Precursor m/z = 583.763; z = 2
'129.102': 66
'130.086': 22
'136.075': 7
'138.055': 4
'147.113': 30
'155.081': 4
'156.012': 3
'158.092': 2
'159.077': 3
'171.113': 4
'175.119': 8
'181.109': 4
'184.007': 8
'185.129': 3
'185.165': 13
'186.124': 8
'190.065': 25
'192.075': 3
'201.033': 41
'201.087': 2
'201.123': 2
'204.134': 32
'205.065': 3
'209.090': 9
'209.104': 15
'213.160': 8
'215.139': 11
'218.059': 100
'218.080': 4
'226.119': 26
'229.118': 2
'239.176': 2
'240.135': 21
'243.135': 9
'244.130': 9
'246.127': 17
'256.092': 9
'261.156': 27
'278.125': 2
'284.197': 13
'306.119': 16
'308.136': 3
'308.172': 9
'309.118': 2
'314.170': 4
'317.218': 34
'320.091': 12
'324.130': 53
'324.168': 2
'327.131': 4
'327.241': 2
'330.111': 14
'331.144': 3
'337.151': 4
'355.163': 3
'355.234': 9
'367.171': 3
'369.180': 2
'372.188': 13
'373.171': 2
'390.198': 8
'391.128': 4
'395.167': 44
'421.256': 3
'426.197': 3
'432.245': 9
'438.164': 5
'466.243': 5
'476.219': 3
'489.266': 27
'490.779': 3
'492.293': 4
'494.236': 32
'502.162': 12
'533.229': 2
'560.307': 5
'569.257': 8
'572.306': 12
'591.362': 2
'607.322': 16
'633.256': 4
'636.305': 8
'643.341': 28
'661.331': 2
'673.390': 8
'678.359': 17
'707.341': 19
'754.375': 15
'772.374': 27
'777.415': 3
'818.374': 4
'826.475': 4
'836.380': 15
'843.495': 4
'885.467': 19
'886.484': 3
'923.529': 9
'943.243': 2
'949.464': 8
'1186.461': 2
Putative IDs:
#1 GC[+57.0215]IEAM[+15.9949]GDLGK	secure
PTMs: carbamidomethylation on C2 and oxidation on M6; Elemental formula: C46H79N13O18S2; Theoretical neutral mass: 1165.5107 Da; Explained intensity: 41%; Cleavages seen: 9 of 10; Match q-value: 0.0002; Protein's organism: Treponema denticola; Measured neutral mass: 1165.511 Da; Residues whose order the peaks leave open: G1-C2
Assigned peaks: y1 = 147.113; y2 = 204.134; y3 = 317.218; y4 = 432.245; y5 = 489.266; y6 = 636.305; y7 = 707.341; y8 = 836.380; y9 = 949.464; b2 = 218.059; b3 = 331.144; y1-H2O = 129.102; y1-NH3 = 130.086; y2-H2O = 186.124; y6-CH4SO = 572.306; y7-CH4SO = 643.341; y8-H2O = 818.374; y9-CH4SO = 885.467; a2 = 190.065; int. IEA = 314.170; int. M[+15.9949]GD = 320.091; int. AM[+15.9949]GD = 391.128

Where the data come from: The sample was taken from Treponema denticola ATCC 35405. The sample: strain: ATCC 35405. Enzyme used for proteolysis: trypsin. Recorded on Q Exactive.